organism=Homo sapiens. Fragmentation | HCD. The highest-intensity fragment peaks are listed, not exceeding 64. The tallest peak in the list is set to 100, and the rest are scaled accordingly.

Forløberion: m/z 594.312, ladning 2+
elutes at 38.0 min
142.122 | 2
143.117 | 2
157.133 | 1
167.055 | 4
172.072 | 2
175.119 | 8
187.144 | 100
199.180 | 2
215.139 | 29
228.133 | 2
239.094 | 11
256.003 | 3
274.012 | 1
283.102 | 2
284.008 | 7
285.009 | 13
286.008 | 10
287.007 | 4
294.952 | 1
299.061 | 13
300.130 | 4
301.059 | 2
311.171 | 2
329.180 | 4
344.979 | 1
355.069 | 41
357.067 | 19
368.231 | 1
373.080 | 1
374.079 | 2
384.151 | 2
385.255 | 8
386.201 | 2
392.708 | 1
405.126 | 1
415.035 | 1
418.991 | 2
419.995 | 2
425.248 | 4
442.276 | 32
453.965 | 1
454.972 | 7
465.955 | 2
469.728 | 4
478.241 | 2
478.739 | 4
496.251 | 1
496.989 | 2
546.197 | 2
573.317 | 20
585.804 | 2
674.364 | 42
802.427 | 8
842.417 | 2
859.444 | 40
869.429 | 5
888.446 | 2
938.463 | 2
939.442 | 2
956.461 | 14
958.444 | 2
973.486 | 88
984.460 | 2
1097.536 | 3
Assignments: 172.072 = internal NG | 175.119 = y1 | 187.144 = a2 | 215.139 = b2 | 228.133 = internal LN | 300.130 = internal NGQ | 311.171 = b3-18 | 329.180 = b3 | 368.231 = y3-17 | 385.255 = y3 | 386.201 = b4 | 392.708 = y7-18^2 | 425.248 = y4-17 | 442.276 = y4 | 478.241 = y9-18^2 | 496.251 = b5-18 | 573.317 = y5 | 585.804 = precursor-17^2 | 674.364 = y6 | 802.427 = y7 | 842.417 = y8-17 | 859.444 = y8 | 956.461 = y9-17 | 973.486 = y9
Match: TLNGQTMGPLR
How sure: high, 99%
PTMs: none
Elemental formula: C49H86N16O16S
Species: Homo sapiens
Stretches of unproven order: T1-L2, P9-L10